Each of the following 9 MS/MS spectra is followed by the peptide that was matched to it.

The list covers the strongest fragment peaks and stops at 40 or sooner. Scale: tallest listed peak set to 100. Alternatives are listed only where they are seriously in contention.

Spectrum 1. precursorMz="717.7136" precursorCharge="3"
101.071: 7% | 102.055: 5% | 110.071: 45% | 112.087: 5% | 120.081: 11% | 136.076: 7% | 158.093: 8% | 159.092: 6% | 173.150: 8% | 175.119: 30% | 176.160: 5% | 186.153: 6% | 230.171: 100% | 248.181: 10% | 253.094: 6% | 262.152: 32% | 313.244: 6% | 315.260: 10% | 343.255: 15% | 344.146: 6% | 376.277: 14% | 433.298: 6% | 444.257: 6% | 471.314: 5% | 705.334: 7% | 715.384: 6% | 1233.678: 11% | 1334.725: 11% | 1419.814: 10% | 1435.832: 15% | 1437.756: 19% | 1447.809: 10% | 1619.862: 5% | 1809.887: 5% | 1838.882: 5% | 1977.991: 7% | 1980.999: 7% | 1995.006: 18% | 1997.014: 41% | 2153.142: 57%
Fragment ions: 101.071 is immonium Q, 102.055 is immonium E, 112.087 is immonium R-NH3, 158.093 is y1-NH3, 159.092 is immonium W, 175.119 is y1, 230.171 is tag ion, 262.152 is y2, 315.260 is a1, 343.255 is b1, 471.314 is b2, 705.334 is y5, 715.384 is b4
Match: [TMT6plex]-LQEDC[Carbamidomethyl]K[TMT6plex]TIWQESR
Est. probability: 99%
Calculated monoisotopic mass: 2150.1196 Da; Precursor mass error: -0.3 ppm; From protein: 1-phosphatidylinositol 4,5-bisphosphate phosphodiesterase delta-1 (PLCD1, P51178); Order not shown by the fragments: E3-D4, C5-I8, W9-E11

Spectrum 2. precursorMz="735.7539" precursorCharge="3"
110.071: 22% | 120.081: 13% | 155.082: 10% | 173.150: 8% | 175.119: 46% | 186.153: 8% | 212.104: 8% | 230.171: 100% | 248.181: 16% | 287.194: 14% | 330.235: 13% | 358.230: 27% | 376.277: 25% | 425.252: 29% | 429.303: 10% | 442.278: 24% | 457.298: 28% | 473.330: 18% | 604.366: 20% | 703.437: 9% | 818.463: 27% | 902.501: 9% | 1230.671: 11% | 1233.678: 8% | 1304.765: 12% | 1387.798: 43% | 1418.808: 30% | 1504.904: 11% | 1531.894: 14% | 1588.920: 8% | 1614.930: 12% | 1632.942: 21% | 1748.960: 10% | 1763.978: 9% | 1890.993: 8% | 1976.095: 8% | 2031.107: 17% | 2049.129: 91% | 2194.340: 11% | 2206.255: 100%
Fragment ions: 120.081 is immonium F, 155.082 is int PG, 175.119 is y1, 230.171 is tag ion, 287.194 is b1, 330.235 is a2, 358.230 is b2, 425.252 is y4-NH3, 429.303 is a3, 442.278 is y4, 457.298 is b3, 604.366 is b4, 703.437 is b5, 818.463 is b6, 1304.765 is b8, 1387.798 is y10, 1418.808 is b9, 1531.894 is b10, 1614.930 is b11-H2O, 1632.942 is b11, 1748.960 is y13, 1763.978 is b12
Match: [TMT6plex]-GAVFVDK[TMT6plex]ENLTMPGLR
Est. probability: 99%
Calculated monoisotopic mass: 2204.2393 Da; Precursor mass error: +0.3 ppm; From protein: Trafficking protein particle complex subunit 12 (TRAPPC12, Q8WVT3); Order not shown by the fragments: K7-E8, P13-L15

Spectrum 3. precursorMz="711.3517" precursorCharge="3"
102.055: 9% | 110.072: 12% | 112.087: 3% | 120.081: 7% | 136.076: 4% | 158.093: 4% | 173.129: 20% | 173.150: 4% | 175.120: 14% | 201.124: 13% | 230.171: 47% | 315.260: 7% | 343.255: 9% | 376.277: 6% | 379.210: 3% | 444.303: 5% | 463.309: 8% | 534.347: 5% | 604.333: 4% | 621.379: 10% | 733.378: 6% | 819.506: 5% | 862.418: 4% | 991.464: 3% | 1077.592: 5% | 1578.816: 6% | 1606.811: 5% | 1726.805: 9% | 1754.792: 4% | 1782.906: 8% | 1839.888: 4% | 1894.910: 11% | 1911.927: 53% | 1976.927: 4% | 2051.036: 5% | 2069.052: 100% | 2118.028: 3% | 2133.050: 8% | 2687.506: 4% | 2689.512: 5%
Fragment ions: 102.055 is immonium E, 112.087 is immonium R-NH3, 120.081 is immonium F, 158.093 is y1-NH3, 175.120 is y1, 230.171 is tag ion, 315.260 is a1, 343.255 is b1, 379.210 is y3, 444.303 is b2, 604.333 is b3, 733.378 is b4, 819.506 is y5-CH4SO, 862.418 is b5, 991.464 is b6, 1077.592 is y7-CH4SO, 1578.816 is a9, 1606.811 is b9
Match: [TMT6plex]-LTC[Carbamidomethyl]EEEEEK[TMT6plex]M[Oxidation]FGR
Est. probability: 99%
Calculated monoisotopic mass: 2131.0331 Da; Precursor mass error: +0.1 ppm; From protein: SWI/SNF-related matrix-associated actin-dependent regulator of chromatin subfamily A member 4 (SMARCA4, P51532); Order not shown by the fragments: E7-K9, F11-G12

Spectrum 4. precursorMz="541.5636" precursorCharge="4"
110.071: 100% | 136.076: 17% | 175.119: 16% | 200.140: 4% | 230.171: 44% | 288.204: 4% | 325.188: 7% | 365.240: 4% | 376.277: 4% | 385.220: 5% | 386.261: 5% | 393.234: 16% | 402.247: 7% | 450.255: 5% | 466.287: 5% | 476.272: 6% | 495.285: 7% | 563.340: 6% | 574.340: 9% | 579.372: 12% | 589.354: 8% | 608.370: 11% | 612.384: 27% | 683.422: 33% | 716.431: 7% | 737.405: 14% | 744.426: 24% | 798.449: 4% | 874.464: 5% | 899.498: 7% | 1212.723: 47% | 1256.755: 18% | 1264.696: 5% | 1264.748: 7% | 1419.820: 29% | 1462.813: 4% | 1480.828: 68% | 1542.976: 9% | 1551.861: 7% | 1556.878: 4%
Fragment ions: 110.071 is immonium H, 136.076 is immonium Y, 175.119 is y1, 230.171 is tag ion, 288.204 is y2, 325.188 is int PLN, 365.240 is a1, 385.220 is y3-NH3, 393.234 is b1, 402.247 is y3, 450.255 is y8++, 466.287 is a2, 476.272 is b2-H2O, 574.340 is int K[TMT6plex]TD, 579.372 is a3, 589.354 is b3-H2O, 612.384 is y5, 683.422 is y6, 716.431 is a4, 737.405 is int YK[TMT6plex]TD, 744.426 is b4, 798.449 is y7, 899.498 is y8, 1256.755 is y9, 1264.748 is b6, 1419.820 is y10, 1462.813 is b8-H2O, 1480.828 is b8, 1551.861 is b9, 1556.878 is y11
Match: [TMT6plex]-YTLHYK[TMT6plex]TDAPLNIR
Est. probability: 99%
Calculated monoisotopic mass: 2162.2254 Da; Precursor mass error: -0.0 ppm; From protein: Heat shock protein 75 kDa, mitochondrial (TRAP1, Q12931); Order not shown by the fragments: T2-L3, P10-L11

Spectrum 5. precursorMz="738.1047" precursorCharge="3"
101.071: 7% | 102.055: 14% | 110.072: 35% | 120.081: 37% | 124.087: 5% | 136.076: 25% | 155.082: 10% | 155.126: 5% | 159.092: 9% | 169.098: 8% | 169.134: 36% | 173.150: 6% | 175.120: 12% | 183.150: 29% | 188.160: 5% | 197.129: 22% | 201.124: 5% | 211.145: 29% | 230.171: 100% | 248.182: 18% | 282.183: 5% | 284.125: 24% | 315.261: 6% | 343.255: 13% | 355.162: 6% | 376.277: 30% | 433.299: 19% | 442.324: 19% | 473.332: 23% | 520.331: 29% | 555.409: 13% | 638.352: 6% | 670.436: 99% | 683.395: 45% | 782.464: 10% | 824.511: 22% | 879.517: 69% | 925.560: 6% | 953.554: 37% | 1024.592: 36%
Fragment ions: 102.055 is immonium E, 136.076 is immonium Y, 155.082 is int PG, 169.098 is int AP, 169.134 is int VP-CO, 183.150 is int PL-CO, 197.129 is int VP, 211.145 is int PL, 230.171 is tag ion, 282.183 is int APL, 284.125 is int PGE, 315.261 is a1, 343.255 is b1, 355.162 is int PGEA, 376.277 is y1, 433.299 is y2, 442.324 is b2, 520.331 is y3, 555.409 is b3, 670.436 is b4, 683.395 is y4, 782.464 is y5, 824.511 is b6, 879.517 is y6, 925.560 is a7, 953.554 is b7, 1024.592 is b8
Match: [TMT6plex]-LVLDPGEAPLVPVYSGK[TMT6plex]
Est. probability: 99%
Calculated monoisotopic mass: 2211.2921 Da; Precursor mass error: +0.1 ppm; From protein: NFATC2-interacting protein (NFATC2IP, Q8NCF5); Order not shown by the fragments: P5-G6, P9-V11

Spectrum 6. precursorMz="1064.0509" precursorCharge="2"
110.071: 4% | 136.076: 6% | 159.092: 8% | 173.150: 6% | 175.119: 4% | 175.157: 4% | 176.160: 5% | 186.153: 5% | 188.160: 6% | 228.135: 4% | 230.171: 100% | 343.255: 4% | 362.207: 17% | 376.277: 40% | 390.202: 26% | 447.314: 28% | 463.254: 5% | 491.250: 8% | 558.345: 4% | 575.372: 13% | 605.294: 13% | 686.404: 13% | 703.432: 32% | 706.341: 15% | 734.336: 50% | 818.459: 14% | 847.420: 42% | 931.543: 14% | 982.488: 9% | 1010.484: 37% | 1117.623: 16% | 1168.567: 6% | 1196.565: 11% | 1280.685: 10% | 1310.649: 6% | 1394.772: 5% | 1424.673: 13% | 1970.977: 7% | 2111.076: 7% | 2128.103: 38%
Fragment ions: 136.076 is immonium Y, 159.092 is immonium W, 230.171 is tag ion, 362.207 is a1, 376.277 is y1, 390.202 is b1, 447.314 is y2, 463.254 is a2, 491.250 is b2, 558.345 is y3-NH3, 575.372 is y3, 605.294 is b3, 686.404 is y4-NH3, 703.432 is y4, 706.341 is a4, 734.336 is b4, 818.459 is y5, 847.420 is b5, 931.543 is y6, 982.488 is a6, 1010.484 is b6, 1117.623 is y7, 1168.567 is a7, 1196.565 is b7, 1280.685 is y8, 1424.673 is b9
Match: [TMT6plex]-C[Carbamidomethyl]TNELYWLDQQAK[TMT6plex]
Est. probability: 99%
Calculated monoisotopic mass: 2126.0872 Da; Precursor mass error: +0.0 ppm; From protein: Periplakin (PPL, O60437); Order not shown by the fragments: none

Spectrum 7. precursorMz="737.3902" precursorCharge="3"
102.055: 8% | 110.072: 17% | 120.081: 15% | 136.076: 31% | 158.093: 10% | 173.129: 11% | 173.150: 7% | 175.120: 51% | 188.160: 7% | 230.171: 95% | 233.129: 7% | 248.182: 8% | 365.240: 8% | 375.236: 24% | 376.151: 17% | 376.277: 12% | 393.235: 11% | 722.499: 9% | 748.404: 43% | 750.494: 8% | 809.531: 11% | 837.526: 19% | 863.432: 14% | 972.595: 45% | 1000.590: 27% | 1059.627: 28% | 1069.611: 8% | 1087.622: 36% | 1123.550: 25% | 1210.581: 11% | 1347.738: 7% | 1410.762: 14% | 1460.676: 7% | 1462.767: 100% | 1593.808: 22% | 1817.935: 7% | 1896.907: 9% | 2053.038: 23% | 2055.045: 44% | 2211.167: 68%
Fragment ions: 102.055 is immonium E, 136.076 is immonium Y, 158.093 is y1-NH3, 175.120 is y1, 230.171 is tag ion, 365.240 is a1, 375.236 is y3, 376.151 is int PYD, 393.235 is b1, 722.499 is a2, 748.404 is y6, 750.494 is b2, 809.531 is a3, 837.526 is b3, 863.432 is y7, 972.595 is a4, 1000.590 is b4, 1059.627 is a5, 1069.611 is b5-H2O, 1087.622 is b5, 1123.550 is y9, 1210.581 is y10, 1347.738 is b7, 1460.676 is y12, 1462.767 is b8, 1593.808 is b9, 1817.935 is y13
Match: [TMT6plex]-YK[TMT6plex]SYSPYDMLESIR
Est. probability: 99%
Calculated monoisotopic mass: 2209.1495 Da; Precursor mass error: -0.3 ppm; Order not shown by the fragments: P6-Y7, L10-E11, S12-I13

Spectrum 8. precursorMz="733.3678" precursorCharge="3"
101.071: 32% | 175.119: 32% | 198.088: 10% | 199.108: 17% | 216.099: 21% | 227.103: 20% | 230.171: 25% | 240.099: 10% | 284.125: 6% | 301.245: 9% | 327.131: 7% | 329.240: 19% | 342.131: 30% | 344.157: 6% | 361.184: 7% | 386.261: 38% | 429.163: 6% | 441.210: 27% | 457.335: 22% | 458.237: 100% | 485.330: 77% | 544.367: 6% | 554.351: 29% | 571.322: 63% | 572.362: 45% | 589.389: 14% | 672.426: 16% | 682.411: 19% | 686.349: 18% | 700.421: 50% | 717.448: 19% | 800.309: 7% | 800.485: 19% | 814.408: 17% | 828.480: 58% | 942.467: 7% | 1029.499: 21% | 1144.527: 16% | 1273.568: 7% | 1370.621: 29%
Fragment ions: 101.071 is immonium Q, 175.119 is y1, 198.088 is int SQ-H2O, 199.108 is int PE-CO, 216.099 is int SQ, 227.103 is int PE, 230.171 is tag ion, 284.125 is int PGE, 301.245 is a1, 329.240 is b1, 342.131 is int PED, 344.157 is y3-NH3, 361.184 is y3, 386.261 is b2, 429.163 is int PEDS, 441.210 is y4-NH3, 457.335 is a3, 458.237 is y4, 485.330 is b3, 544.367 is a4, 554.351 is b4-H2O, 571.322 is y5, 572.362 is b4, 672.426 is a5, 682.411 is b5-H2O, 686.349 is y6, 700.421 is b5, 800.485 is a6, 814.408 is y7, 828.480 is b6, 942.467 is y8, 1029.499 is y9, 1144.527 is y10, 1273.568 is y11, 1370.621 is y12
Match: [TMT6plex]-VGVSQQPEDSQQDLPGER
Est. probability: 99%
Calculated monoisotopic mass: 2197.0814 Da; Precursor mass error: +0.1 ppm; From protein: Plexin-B2 (PLXNB2, O15031); Order not shown by the fragments: G16-E17

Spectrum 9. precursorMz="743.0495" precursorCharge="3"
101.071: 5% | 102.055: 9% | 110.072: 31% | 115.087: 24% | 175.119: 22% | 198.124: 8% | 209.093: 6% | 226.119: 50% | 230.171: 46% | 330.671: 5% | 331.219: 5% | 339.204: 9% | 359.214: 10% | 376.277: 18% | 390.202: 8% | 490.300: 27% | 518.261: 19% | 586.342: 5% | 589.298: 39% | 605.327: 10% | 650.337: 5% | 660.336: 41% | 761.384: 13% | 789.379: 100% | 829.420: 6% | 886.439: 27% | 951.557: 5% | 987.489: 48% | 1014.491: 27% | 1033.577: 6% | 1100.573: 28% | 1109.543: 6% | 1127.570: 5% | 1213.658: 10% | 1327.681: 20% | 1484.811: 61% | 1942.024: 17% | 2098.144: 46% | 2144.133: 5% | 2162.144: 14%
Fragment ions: 101.071 is immonium Q, 102.055 is immonium E, 110.072 is immonium H, 175.119 is y1, 198.124 is int PQ-CO, 226.119 is int PQ, 230.171 is tag ion, 339.204 is int PQI, 390.202 is b1, 490.300 is y4, 518.261 is b2, 589.298 is b3, 605.327 is y5, 660.336 is b4, 761.384 is a5, 789.379 is b5, 829.420 is y7, 886.439 is b6, 987.489 is y9, 1014.491 is b7, 1100.573 is y10, 1127.570 is b8, 1213.658 is y11
Match: [TMT6plex]-C[Carbamidomethyl]QAAEPQIITGSHDTTIR
Est. probability: 99%
Calculated monoisotopic mass: 2226.1266 Da; Precursor mass error: +0.0 ppm; From protein: Pleiotropic regulator 1 (PLRG1, O43660); Order not shown by the fragments: T10-G11, S12-H13, T15-I17

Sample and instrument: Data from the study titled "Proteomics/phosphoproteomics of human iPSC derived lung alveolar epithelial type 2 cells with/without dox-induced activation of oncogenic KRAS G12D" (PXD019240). The sample derives from Homo sapiens. Digestion of the proteins employed trypsin. Which instrument? Q Exactive HF-X. Processing: isotope clusters collapsed and converted to charge 1; other peaks left as measured.